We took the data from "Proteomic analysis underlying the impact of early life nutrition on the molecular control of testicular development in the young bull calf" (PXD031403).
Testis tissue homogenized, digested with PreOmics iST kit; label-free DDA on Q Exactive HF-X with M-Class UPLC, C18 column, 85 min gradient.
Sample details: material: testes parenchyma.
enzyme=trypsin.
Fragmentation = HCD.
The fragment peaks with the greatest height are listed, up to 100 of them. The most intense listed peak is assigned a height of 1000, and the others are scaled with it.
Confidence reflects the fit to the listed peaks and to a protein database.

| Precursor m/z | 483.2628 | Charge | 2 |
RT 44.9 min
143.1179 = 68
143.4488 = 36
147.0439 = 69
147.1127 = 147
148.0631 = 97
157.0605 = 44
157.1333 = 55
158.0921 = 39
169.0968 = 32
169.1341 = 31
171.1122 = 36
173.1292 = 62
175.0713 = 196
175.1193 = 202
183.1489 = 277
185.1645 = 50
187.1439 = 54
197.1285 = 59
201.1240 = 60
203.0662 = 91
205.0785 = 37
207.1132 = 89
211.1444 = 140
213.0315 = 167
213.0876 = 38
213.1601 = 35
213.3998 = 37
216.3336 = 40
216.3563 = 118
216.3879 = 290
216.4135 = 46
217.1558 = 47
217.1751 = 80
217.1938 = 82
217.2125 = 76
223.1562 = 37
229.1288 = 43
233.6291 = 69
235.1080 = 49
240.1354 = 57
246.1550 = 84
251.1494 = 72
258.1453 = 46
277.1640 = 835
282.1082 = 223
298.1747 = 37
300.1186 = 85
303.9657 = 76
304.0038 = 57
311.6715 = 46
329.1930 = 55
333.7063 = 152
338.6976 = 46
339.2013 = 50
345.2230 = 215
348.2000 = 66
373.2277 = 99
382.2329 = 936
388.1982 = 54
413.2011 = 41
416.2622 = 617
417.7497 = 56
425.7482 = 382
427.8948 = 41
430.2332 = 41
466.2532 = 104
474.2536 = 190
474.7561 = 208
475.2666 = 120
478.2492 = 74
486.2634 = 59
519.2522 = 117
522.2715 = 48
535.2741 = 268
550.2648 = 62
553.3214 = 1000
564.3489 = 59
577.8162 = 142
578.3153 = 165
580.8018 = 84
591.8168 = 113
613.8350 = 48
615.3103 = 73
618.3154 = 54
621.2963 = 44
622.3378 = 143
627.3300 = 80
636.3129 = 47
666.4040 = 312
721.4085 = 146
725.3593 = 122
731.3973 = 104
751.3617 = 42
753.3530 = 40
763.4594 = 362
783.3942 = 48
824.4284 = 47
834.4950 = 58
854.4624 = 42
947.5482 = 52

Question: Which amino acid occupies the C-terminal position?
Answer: R, arginine.

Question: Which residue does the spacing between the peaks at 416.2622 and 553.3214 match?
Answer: Delta = 137.0592; match: histidine (H) (residue mass 137.0589).

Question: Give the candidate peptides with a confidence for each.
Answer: DSPLHAVAR
Reliability: 0.99

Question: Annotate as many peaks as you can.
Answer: 175.12 (y1), 246.16 (y2), 345.22 (y3), 416.26 (y4), 553.32 (y5), 277.16 (y5^2+), 666.40 (y6), 333.71 (y6^2+), 763.46 (y7), 382.23 (y7^2+), 425.75 (y8^2+), 203.07 (b2), 300.12 (b3), 413.20 (b4), 550.26 (b5), 621.30 (b6), 158.09 (y1-NH3), 229.13 (y2-NH3), 282.11 (b3-H2O), 175.07 (a2), 474.25 (precursor-H2O^2+), 143.12 (int. AV-CO), 171.11 (int. AV), 183.15 (int. PL-CO), 211.14 (int. PL), 223.16 (int. LH-CO), 251.15 (int. LH), 298.17 (int. SPL), 474.76 (precursor-H2O^2+ iso1)

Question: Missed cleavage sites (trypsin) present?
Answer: Missed sites: 0.

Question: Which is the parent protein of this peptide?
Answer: Ankyrin repeat and SOCS box containing 9 (ASB9, G3MZM5), residues 211 to 219.

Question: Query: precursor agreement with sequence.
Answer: Error in ppm: +2.1 (calculated m/z 483.2618).